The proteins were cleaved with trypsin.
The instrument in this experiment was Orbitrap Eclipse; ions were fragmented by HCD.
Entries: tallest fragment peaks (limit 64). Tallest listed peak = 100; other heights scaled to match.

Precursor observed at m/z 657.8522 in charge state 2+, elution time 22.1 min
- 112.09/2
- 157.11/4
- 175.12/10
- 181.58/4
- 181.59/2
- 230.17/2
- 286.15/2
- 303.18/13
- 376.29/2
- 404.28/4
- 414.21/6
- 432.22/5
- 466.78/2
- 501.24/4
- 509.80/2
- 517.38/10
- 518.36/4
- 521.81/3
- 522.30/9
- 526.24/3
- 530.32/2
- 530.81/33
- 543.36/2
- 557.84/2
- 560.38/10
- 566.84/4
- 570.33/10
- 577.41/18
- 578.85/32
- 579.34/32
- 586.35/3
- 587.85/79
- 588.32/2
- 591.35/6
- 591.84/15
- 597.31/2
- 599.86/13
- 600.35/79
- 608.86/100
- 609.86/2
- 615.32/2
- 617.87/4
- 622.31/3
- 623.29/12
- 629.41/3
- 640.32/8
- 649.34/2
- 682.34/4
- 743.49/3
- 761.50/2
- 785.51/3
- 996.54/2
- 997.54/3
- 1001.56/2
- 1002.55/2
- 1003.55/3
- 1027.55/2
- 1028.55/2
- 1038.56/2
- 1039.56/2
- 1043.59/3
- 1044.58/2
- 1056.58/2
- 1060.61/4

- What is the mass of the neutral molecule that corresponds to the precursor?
  1313.690 Da, from (m/z − 1.00728) × 2.

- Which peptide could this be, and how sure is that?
  1. [TMTpro]-VRS[Phospho]REQR - 99%

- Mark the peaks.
  y1 +R (175.12), y2 +Q (303.18), y3 +E (432.22), y4 +R (588.32), b1 +[TMTpro]-V (404.28), b2 +R (560.38), y1-H2O (157.11), y2-NH3 (286.15), y3-H2O (414.21), b2-NH3 (543.36), b3-H3PO4 (629.41), b4-H3PO4 (785.51), b6-H3PO4 2+ (521.81), a1 (376.29), precursor-H3PO4 2+ (608.86), precursor-NH3 2+ (649.34), R-NH3 immonium (112.09)

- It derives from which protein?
  40S ribosomal protein S26 (PF3D7_0217800, O96258), residues 86 to 92.

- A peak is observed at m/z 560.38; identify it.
  For m/z 560.38, the assignment is b2: the first 2 residues (VR), charge 1+.